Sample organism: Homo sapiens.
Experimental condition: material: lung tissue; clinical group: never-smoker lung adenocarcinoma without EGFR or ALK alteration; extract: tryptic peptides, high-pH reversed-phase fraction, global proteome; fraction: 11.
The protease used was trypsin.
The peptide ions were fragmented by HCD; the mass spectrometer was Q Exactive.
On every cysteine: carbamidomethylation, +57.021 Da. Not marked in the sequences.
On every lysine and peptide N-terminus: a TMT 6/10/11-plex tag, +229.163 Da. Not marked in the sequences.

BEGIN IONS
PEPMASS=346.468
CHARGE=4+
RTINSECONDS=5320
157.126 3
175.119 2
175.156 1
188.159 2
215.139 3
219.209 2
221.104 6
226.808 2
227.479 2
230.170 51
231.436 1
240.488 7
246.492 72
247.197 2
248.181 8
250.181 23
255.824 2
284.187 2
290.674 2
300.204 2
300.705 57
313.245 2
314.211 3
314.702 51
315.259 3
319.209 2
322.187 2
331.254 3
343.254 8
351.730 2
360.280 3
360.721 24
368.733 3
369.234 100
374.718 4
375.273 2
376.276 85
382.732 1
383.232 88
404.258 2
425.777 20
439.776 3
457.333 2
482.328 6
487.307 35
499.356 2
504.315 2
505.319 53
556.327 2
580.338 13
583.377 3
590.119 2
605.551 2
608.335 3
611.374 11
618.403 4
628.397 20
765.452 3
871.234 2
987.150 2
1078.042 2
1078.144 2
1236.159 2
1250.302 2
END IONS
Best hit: IREHLEK (leaning, 70%); LREHIEK (doubtful, 25%)
Leucine and isoleucine cannot be told apart here.
Neutral mass: 1381.843 Da
Peak identities (best match): y1 at 376.276; y2 at 505.319; y3 at 618.403; b1 at 343.254; b2 at 499.356; b2^2 at 250.181; b3 at 628.397; b3^2 at 314.702; b4 at 765.452; b4^2 at 383.232; b4^3 at 255.824; b5^2 at 439.776; y2-H2O at 487.307; b2-NH3 at 482.328; b3-NH3 at 611.374; b4-NH3^2 at 374.718; a1 at 315.259; cleaved tag at 230.170